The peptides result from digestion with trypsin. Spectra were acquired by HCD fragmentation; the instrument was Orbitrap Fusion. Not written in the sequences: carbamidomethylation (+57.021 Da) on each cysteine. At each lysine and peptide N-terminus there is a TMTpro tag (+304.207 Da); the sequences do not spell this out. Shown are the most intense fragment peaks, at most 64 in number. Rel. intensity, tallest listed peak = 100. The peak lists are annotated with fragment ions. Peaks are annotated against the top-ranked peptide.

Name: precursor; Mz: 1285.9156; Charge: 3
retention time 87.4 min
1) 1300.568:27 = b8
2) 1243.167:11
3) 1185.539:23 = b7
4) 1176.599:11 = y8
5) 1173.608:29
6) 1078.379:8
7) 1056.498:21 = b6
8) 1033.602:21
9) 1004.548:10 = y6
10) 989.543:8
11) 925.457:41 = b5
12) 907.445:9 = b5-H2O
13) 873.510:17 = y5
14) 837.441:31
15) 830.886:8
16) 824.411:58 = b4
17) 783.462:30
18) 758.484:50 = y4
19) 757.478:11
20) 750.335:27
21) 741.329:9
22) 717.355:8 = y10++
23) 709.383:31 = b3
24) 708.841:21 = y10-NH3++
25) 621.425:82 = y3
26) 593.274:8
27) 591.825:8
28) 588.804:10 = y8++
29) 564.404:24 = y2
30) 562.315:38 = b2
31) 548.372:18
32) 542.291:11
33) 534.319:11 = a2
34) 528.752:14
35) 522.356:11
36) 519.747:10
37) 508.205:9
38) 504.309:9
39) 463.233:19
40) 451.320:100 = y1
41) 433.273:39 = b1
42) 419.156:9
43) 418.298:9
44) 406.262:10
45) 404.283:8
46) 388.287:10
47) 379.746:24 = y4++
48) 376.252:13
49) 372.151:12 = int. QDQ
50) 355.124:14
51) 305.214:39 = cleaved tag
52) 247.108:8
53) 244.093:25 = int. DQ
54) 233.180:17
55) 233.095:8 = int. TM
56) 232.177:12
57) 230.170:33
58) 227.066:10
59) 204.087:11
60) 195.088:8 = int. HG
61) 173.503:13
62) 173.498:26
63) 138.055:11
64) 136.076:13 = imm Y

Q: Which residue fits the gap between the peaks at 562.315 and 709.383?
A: The peaks are 147.068 apart, matching phenylalanine (F) with residue mass 147.068.

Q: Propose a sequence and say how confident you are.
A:
1. QEFDTMEDQAGDYTMLQDQEGDMDHGLK - confident, 99%